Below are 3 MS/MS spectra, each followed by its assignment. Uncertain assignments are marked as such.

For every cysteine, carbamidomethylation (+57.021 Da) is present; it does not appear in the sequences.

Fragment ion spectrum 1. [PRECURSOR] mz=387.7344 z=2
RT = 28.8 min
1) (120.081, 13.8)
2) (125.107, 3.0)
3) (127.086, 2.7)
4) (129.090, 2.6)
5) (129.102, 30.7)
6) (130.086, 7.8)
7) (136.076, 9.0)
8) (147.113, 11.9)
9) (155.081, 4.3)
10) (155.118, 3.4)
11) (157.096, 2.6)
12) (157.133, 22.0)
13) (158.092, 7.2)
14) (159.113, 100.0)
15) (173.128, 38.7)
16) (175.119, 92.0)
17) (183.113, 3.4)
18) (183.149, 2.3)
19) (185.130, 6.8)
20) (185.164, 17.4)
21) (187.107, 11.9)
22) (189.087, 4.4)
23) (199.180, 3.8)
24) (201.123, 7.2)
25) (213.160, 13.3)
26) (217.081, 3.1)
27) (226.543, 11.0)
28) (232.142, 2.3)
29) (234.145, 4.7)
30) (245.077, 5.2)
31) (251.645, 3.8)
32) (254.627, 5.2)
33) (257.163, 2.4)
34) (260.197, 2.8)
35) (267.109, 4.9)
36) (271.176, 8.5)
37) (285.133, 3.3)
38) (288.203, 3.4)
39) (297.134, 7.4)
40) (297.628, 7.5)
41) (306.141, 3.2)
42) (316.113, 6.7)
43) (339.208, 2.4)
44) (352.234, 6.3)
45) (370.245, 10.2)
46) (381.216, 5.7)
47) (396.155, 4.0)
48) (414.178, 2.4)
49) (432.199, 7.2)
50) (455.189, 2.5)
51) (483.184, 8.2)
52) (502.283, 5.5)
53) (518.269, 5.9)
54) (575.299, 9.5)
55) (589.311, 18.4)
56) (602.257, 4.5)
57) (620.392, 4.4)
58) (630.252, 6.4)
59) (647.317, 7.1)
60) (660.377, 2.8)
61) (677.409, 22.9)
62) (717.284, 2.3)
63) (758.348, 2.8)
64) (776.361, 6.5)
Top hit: PGGFIKR [likely]
Assigned peaks:
120.081  F immonium
127.086  a2+
155.081  b2+
158.092  y1-NH3+
175.119  y1+
339.208  y6++
620.392  y5+
660.377  y6-NH3+
677.409  y6+

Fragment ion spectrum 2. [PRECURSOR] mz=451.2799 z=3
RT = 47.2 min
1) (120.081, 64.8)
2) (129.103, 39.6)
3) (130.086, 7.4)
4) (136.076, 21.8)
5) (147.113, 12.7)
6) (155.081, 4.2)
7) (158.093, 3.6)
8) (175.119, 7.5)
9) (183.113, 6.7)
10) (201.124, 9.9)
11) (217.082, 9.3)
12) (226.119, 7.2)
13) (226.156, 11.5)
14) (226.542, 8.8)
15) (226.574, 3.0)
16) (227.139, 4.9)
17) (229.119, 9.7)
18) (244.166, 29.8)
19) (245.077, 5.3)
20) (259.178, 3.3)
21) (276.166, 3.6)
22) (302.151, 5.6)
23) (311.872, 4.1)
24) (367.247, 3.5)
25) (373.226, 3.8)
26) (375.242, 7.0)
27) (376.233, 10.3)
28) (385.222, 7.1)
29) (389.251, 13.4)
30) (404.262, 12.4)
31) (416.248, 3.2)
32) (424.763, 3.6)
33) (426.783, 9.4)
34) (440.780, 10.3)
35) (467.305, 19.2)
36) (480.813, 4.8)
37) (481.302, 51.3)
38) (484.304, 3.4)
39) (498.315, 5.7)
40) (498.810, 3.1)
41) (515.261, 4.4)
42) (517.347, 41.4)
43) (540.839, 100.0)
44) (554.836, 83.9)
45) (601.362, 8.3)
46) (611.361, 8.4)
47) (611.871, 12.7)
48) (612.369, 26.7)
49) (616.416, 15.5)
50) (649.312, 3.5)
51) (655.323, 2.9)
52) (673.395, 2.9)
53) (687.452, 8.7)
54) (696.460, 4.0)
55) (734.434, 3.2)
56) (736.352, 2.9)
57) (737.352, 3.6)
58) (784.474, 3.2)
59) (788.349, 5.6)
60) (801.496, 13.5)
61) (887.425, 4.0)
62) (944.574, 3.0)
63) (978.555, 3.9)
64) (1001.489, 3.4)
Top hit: IDRPIRPLFPK [confident]
Calculated monoisotopic mass: 1350.8136 Da | Protein: Polyribonucleotide nucleotidyltransferase (pnp, H9U9Z9)
Assigned peaks:
120.081  F immonium
129.103  y1-H2O+
130.086  y1-NH3+
147.113  y1+
201.124  a2+
226.156  y2-H2O+
227.139  y2-NH3+
229.119  b2+
244.166  y2+
367.247  int. RPI
373.226  y3-H2O+
375.242  y9+++
376.233  b6++
385.222  b3+
416.248  b7-NH3++
424.763  b7++
481.302  b8++
484.304  y8++
554.836  b9++
611.361  y10-NH3++
734.434  b6-NH3+
944.574  b8-NH3+

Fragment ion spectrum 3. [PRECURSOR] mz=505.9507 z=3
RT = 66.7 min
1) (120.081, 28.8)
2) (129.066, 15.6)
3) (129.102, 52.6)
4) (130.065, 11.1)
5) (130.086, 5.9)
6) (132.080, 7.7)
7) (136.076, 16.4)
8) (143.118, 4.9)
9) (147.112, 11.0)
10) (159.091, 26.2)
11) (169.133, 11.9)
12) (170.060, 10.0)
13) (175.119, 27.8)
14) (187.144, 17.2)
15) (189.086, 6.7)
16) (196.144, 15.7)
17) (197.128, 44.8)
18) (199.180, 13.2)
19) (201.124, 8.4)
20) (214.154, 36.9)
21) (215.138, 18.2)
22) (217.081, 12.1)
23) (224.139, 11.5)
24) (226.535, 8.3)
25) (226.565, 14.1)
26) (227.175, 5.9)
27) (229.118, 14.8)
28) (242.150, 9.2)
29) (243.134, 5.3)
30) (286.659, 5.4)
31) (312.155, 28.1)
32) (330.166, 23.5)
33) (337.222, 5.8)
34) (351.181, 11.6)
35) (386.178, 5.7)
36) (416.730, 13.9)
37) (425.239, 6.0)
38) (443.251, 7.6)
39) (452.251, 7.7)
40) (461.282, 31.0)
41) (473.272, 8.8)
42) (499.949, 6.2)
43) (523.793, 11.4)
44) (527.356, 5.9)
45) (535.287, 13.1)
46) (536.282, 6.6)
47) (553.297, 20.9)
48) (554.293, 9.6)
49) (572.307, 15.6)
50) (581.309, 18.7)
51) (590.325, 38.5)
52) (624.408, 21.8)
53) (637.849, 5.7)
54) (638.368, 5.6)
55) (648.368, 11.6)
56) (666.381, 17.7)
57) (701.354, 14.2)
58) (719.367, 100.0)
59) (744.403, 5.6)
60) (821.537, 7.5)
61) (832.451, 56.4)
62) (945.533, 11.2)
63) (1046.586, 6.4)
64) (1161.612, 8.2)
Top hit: QIIDTLIEEGTKR [confident]
Calculated monoisotopic mass: 1514.8304 Da | Protein: Polyribonucleotide nucleotidyltransferase (pnp, H9U9Z9)
Assigned peaks:
175.119  y1+
187.144  int. TL-CO
189.086  int. DT-CO
197.128  int. TL-H2O
199.180  int. II-CO
201.124  int. ID-CO
214.154  a2+
215.138  int. TL
217.081  int. DT
224.139  b2-H2O+
227.175  int. II
229.118  int. ID
242.150  b2+
243.134  int. IE
286.659  y5-H2O++
312.155  int. IDT-H2O
330.166  int. IDT
337.222  b3-H2O+
351.181  y6-H2O++
416.730  y7++
443.251  int. IIDT
452.251  b4-H2O+
461.282  y4+
473.272  y8++
499.949  prec-H2O+++
523.793  y9++
553.297  b5-H2O+
572.307  y5-H2O+
581.309  y10++
590.325  y5+
637.849  y11++
666.381  b6-H2O+
701.354  y6-H2O+
719.367  y6+
832.451  y7+
945.533  y8+
1046.586  y9+
1161.612  y10+

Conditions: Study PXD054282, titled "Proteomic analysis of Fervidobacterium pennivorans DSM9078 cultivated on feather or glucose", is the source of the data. This one is from Fervidobacterium pennivorans DSM 9078. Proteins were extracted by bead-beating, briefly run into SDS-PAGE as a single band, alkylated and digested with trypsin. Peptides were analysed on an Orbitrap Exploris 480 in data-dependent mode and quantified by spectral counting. Proteolysis: trypsin. Instrument of acquisition: Orbitrap Exploris 480.